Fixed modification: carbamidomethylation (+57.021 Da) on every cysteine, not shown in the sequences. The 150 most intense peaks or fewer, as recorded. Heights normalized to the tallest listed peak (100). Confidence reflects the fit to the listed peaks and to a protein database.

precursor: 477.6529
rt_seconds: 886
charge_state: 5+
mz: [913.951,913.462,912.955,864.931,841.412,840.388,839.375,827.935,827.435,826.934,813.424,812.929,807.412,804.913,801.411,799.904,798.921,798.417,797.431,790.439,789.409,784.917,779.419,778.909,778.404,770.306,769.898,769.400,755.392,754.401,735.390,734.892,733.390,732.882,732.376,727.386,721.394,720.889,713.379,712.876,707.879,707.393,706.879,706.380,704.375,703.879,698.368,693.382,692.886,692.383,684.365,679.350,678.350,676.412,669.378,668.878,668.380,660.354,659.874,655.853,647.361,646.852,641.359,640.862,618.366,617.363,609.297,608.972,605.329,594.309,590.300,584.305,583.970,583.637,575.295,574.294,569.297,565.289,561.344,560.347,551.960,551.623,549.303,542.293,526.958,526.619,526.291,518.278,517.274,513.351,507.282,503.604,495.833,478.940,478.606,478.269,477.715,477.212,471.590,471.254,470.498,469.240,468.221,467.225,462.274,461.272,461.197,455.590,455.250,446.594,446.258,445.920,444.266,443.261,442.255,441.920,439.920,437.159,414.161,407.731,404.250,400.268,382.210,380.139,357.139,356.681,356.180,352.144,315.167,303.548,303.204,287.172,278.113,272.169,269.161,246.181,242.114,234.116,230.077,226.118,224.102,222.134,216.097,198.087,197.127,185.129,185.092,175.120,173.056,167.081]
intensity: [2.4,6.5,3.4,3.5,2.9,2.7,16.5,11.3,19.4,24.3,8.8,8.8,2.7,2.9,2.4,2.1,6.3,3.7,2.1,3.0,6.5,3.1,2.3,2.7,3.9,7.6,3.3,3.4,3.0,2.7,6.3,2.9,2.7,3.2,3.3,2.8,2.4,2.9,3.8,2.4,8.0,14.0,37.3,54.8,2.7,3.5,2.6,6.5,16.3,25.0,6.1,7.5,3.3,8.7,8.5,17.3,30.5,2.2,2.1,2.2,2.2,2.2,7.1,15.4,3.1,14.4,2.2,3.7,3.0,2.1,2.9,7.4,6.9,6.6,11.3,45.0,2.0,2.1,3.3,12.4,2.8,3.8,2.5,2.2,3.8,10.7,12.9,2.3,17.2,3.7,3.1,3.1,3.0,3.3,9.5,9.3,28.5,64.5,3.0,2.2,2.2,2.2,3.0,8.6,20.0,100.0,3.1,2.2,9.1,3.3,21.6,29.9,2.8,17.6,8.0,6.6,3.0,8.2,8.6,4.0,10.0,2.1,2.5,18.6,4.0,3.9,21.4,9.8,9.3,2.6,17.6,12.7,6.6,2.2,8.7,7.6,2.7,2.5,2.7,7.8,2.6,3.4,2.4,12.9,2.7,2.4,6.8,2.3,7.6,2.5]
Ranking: {"TTTRPTRPKPSGMPSGN(deam)GVGTGVK": "98%"}
PTMs: deamidation on N17; Elemental formula: C99H170N32O34S; Theoretical neutral mass: 2383.2278 Da; Precursor mass error: +0.1 ppm; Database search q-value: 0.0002; Observed mass: 2383.228 Da; Order taken from the database: T1-R7, P8-G12, V23-K24
Assignments: 246.181 [y2]; 303.204 [y3]; 404.250 [y4]; 461.272 [y5]; 560.347 [y6]; 617.363 [y7]; 789.409 [y9]; 407.731 [b7++]; 640.862 [b12++]; 706.380 [b13++]; 471.254 [b13+++]; 503.604 [b14+++]; 798.417 [b15++]; 826.934 [b16++]; 551.623 [b16+++]; 912.955 [b18++]; 608.972 [b18+++]; 443.261 [y5-H2O]; 222.134 [y5-H2O++]; 185.092 [b2-H2O]; 797.431 [b7-NH3]; 198.087 [internal-GTG-H2O]; 216.097 [internal-GTG]; 224.102 [internal-PSG-H2O]; 230.077 [internal-GN(deam)G]; 242.114 [internal-PSG]; 315.167 [internal-GVGT]; 357.139 [internal-PSGN(deam)]; 414.161 [internal-PSGN(deam)G]; 444.266 [y5-H2O 13C]; 462.274 [y5 13C]; 471.590 [b13+++ 13C]; 551.960 [b16+++ 13C]; 618.366 [y7 13C]; 641.359 [b12++ 13C]; 706.879 [b13++ 13C]; 798.921 [b15++ 13C]; 827.435 [b16++ 13C]; 827.935 [b16++ 13C2]; 913.462 [b18++ 13C]

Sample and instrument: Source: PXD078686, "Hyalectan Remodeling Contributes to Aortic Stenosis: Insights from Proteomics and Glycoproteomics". The biological material was derived from Homo sapiens. Experimental condition: material: aortic valve leaflet; extract: 4 M guanidine hydrochloride extract (core matrisome), deglycosylated. For digestion, trypsin was used. Recorded with HCD fragmentation (instrument: Q Exactive HF).